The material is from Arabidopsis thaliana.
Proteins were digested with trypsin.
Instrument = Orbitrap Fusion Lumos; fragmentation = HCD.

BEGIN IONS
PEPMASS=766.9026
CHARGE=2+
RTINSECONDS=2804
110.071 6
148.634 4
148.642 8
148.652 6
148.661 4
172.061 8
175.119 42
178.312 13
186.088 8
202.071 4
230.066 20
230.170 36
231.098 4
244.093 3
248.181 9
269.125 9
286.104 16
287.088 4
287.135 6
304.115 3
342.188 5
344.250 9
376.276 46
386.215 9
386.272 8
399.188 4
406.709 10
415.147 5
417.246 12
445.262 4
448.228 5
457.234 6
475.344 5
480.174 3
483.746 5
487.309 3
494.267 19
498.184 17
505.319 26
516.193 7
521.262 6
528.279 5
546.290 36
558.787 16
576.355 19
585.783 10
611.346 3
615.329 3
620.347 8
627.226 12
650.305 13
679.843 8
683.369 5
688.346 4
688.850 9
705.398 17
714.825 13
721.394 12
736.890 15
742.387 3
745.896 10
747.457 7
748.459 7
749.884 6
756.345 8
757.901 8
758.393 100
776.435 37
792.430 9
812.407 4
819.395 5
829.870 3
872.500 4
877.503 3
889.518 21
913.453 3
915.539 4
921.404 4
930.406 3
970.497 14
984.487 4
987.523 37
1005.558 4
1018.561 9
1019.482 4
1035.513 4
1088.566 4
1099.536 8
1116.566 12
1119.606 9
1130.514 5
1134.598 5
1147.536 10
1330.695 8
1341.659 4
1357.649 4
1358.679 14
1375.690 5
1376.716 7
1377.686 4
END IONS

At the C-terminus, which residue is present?
That is arginine (R).

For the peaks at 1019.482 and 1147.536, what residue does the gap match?
Difference 128.054, in line with glutamine (Q) (residue mass 128.059).

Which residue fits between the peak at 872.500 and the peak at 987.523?
The peaks are 115.023 apart, matching aspartate (D) with residue mass 115.027.

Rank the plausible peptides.
(tmt)-RQNMLDEIER - probable

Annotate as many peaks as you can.
mz,ion
175.12,y1
230.17,intact tag
287.14,y2-NH3
386.27,b1
417.25,y3
494.27,b6++
528.28,y4-H2O
546.29,y4
558.79,b7++
611.35,b3-NH3
615.33,b8++
679.84,b9++
742.39,b4-NH3
757.90,precursor-H2O++
758.39,precursor-NH3++
872.50,b5
970.50,b6-NH3
987.52,b6
1019.48,y8
1088.57,a7
1099.54,b7-NH3
1116.57,b7
1130.51,y9-NH3
1147.54,y9
1330.70,a9
1341.66,b9-NH3
1358.68,b9